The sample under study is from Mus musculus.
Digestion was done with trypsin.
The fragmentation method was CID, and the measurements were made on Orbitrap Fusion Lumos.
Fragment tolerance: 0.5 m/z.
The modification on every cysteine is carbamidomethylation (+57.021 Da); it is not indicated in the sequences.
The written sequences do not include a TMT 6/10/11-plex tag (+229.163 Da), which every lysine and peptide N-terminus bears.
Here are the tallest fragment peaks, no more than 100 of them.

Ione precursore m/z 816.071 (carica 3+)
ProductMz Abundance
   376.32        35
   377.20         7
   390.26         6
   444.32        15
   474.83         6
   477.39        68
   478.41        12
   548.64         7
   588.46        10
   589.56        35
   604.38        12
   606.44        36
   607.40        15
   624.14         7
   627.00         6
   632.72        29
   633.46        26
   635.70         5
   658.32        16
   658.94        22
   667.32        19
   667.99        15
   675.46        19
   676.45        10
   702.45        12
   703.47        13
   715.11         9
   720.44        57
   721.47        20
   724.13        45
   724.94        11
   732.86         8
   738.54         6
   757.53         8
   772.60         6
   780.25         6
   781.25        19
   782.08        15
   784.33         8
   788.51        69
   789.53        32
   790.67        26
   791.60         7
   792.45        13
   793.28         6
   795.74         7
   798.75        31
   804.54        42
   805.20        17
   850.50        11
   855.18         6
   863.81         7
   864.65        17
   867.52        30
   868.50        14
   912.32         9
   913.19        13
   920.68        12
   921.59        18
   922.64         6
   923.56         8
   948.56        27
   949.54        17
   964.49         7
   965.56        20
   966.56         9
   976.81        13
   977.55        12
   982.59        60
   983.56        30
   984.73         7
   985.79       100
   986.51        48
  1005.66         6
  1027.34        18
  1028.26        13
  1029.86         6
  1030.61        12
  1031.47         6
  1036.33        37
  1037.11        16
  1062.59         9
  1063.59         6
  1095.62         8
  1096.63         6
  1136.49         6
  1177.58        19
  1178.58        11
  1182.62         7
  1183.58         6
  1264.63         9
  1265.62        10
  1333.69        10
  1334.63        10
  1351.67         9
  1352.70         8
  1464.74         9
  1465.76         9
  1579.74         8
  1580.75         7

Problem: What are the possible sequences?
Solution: TICALCNDSSLDFNETK (0.99)

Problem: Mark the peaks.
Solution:
m/z 376.32: y1
m/z 477.39: y2
m/z 606.44: y3
m/z 720.44: y4
m/z 867.52: y5
m/z 982.59: y6
m/z 1095.62: y7
m/z 1182.62: y8
m/z 444.32: b2
m/z 604.38: b3
m/z 675.46: b4
m/z 788.51: b5
m/z 948.56: b6
m/z 474.83: b6++
m/z 1062.59: b7
m/z 1177.58: b8
m/z 589.56: b8++
m/z 1264.63: b9
m/z 632.72: b9++
m/z 1351.67: b10
m/z 1464.74: b11
m/z 732.86: b11++
m/z 1579.74: b12
m/z 985.79: b15++
m/z 1036.33: b16++
m/z 588.46: y3-H2O
m/z 702.45: y4-H2O
m/z 703.47: y4-NH3
m/z 850.50: y5-NH3
m/z 964.49: y6-H2O
m/z 965.56: y6-NH3
m/z 1333.69: b10-H2O
m/z 667.32: b10-H2O++
m/z 724.13: b11-H2O++
m/z 855.18: b13-H2O++
m/z 377.20: y1 iso1
m/z 478.41: y2 iso1
m/z 607.40: y3 iso1
m/z 721.47: y4 iso1
m/z 789.53: b5 iso1
m/z 868.50: y5 iso1
m/z 949.54: b6 iso1
m/z 966.56: y6-NH3 iso1
m/z 983.56: y6 iso1
m/z 1063.59: b7 iso1
m/z 1096.63: y7 iso1
m/z 1178.58: b8 iso1
m/z 1183.58: y8 iso1
m/z 1352.70: b10 iso1
m/z 1465.76: b11 iso1
m/z 1580.75: b12 iso1